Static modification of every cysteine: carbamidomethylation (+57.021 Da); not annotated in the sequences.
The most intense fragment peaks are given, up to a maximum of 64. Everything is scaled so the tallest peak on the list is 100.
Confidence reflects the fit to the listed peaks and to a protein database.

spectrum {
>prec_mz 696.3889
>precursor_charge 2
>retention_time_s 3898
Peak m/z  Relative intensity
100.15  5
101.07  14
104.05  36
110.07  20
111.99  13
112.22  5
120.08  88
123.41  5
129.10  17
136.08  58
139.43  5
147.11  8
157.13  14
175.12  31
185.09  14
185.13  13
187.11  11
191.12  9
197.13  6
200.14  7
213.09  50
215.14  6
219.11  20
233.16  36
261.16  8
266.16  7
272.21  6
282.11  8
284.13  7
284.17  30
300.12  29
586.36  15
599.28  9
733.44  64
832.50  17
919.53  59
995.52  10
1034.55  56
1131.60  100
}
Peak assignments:
175.12: y1 +R
586.36: y5
733.44: y6 +F
832.50: y7 +V
919.53: y8 +S
1034.55: y9 +D
1131.60: y10 +P
261.16: b2 +IF
233.16: a2
185.09: int PD-CO
187.11: int SV
191.12: int FA-CO
213.09: int PD
219.11: int FA
282.11: int PDS-H2O
300.12: int PDS
101.07: imm Q
120.08: imm F
Possible sequences:
1. IFPDSVFAQIVR | secure
Modified residues: none; Molecular formula: C66H102N16O17; Calculated mass: 1390.7609 Da; Precursor mass error: +1.7 ppm; Backbone bonds with an ion: 7 of 11; Protein: 4Fe4S-binding SPASM domain-containing protein (TPE_2227, S6A4R7); Position in protein: 390-401

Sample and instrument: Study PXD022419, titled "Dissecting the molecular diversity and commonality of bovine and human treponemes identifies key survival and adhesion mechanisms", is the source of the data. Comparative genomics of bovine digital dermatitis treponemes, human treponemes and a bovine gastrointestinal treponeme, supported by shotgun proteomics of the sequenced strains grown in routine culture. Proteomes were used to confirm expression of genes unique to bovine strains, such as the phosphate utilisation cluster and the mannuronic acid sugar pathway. Experimental condition: organism: Treponema pedis; material: cell pellet. The peptides come from proteins digested with trypsin. Acquisition was done on Q Exactive.